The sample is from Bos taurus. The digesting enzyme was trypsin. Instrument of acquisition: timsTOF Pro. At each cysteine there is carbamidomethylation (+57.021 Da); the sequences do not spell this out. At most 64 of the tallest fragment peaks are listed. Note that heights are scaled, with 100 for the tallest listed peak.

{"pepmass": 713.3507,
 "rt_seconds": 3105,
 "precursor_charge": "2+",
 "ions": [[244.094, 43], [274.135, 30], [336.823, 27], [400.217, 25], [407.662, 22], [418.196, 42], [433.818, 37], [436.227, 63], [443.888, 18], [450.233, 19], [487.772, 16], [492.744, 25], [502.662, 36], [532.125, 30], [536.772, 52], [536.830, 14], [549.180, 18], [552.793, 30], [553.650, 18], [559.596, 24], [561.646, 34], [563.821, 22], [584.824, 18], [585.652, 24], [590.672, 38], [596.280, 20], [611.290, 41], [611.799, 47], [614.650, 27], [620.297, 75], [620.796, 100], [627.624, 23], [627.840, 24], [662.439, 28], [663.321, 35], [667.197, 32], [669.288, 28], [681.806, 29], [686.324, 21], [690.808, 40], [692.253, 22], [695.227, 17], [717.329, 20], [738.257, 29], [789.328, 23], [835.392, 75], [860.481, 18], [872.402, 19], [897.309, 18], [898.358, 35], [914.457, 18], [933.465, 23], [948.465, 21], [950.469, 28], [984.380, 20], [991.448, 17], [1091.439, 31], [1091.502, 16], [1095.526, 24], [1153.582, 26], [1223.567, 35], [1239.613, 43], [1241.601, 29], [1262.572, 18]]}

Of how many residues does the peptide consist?
13 residues long.

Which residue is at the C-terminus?
Lysine [K].

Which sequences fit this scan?
  SVSGFLHFDTSTK	secure

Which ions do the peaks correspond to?
274.135	b3
418.196	y7++
436.227	y4
611.290	y11-H2O++
620.297	y11++
620.796	y11++ M+1
835.392	y7
948.465	y8
1091.502	b10
1095.526	y9

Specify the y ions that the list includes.
y4, y7, y8, y9 and y11.